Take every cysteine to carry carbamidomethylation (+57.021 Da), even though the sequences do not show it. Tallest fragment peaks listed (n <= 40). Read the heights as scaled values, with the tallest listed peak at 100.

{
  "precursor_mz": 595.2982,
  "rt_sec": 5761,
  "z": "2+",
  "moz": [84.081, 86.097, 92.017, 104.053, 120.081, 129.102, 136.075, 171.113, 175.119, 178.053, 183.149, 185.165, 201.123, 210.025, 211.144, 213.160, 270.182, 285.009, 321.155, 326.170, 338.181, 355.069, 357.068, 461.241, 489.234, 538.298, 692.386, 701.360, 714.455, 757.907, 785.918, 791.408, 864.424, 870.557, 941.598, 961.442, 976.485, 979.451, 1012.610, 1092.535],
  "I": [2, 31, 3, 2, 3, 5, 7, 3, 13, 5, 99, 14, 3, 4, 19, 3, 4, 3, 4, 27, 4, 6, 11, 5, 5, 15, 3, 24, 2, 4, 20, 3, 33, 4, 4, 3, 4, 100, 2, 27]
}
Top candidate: PIDYYSLYR (very high, 99%)
Calculated mass: 1188.5815 Da
Error: +0.3 ppm
Bonds covered: 7 of 8
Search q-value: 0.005
Protein match: chitinase (chiC, Q9I1H5)
Protein positions: 371-379
Species: Pseudomonas aeruginosa
Precursor neutral mass: 1188.582 Da
Identified fragments:
979.451,y7
183.149,a2
864.424,y6
86.097,imm(L/I)
1092.535,y8
326.170,b3
701.360,y5
211.144,b2
538.298,y4
175.119,y1
136.075,imm(Y)
489.234,b4
461.241,a4
321.155,y2-17
338.181,y2
201.123,internal SL
961.442,y7-18

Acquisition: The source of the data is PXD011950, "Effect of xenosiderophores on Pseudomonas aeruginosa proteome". Sample organism: Pseudomonas aeruginosa PAO1. The sample: strain: PAO1; material: cell lysate; medium: iron-starvation medium. The protease here was trypsin. Instrument of acquisition: Q Exactive.